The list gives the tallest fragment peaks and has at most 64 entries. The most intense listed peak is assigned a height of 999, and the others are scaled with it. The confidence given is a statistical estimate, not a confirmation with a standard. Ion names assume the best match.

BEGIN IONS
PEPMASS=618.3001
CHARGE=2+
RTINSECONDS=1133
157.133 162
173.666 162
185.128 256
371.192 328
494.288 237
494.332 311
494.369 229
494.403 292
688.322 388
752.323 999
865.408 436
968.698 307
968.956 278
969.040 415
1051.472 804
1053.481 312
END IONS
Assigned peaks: 157.133 -> a2 | 185.128 -> b2 | 371.192 -> b4 | 688.322 -> y6-CH4SO | 752.323 -> y6 | 865.408 -> y7 | 1051.472 -> y9
Likeliest peptide: IAGEISDVM(ox)ER, high, 90%
Modifications: oxidation on M9
Calculated mass: 1234.5864 Da
Precursor mass error: -0.6 ppm
Cleavages seen: 3 of 10
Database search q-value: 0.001
Protein: Uncharacterized protein (SS50377_14975, V6LK79)
Protein positions: 156-166
Protein's organism: Spironucleus salmonicida
Precursor neutral mass: 1234.586 Da
Order not shown by the fragments: I1-A2, G3-E4, S6-R11

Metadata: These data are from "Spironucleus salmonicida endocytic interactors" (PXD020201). This sample is of Spironucleus salmonicida origin. The study looks at the endocytic system of Giardia lamblia and related metamonads, including clathrin heavy chain (CHC) and light chain across lineages. For Spironucleus salmonicida, HA-tagged CHC interactors were identified by native (non-cross-linked) co-immunoprecipitation, with co-IPs from non-transgenic wild-type parasites as controls. Conditions of this sample: extract: native anti-HA co-immunoprecipitation eluate. Protein digestion was performed with trypsin. The data come from Orbitrap Fusion Lumos.